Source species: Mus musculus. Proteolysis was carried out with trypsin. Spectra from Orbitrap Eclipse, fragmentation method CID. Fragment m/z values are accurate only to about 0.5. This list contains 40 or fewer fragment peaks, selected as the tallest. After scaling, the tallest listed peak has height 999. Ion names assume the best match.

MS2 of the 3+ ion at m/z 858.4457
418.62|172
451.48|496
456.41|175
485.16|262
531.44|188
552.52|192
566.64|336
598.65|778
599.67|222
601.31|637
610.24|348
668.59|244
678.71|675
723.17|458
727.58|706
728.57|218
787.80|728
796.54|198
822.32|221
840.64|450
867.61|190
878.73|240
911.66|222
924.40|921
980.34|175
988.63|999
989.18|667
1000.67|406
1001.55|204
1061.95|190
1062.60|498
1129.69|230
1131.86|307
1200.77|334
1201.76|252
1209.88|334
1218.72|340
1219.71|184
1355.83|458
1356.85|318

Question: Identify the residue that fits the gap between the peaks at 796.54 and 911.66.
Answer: Gap: 115.12 | Match: aspartate (D) | Residue mass: 115.03

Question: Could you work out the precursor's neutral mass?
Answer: A neutral mass of 2572.315 Da follows from (m/z − 1.00728) × 3.

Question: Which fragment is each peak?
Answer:
mz,ion
451.48,y1
598.65,y2
727.58,y3
840.64,y4
1000.67,y5
1129.69,y6
1355.83,y8
678.71,y8²⁺
531.44,b2
668.59,b3
796.54,b4
911.66,b5
456.41,b5²⁺
485.16,b6²⁺
1131.86,b7
566.64,b7²⁺
1218.72,b8
610.24,b8²⁺
723.17,b10²⁺
787.80,b11²⁺
867.61,b12²⁺
924.40,b13²⁺
988.63,b14²⁺
1061.95,b15²⁺
1200.77,b8-H2O
599.67,y2 13C
728.57,y3 13C
1001.55,y5 13C
1201.76,b8-H2O 13C
1219.71,b8 13C
1356.85,y8 13C

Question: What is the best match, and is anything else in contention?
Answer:
#1 (+304.21)-IIHQDGYSPEEC(+57.02)LEFK(+304.21), probability 99%

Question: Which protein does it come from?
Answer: Guanine nucleotide-binding protein G(t) subunit alpha-2 (Gnat2, P50149), residues 55 to 70.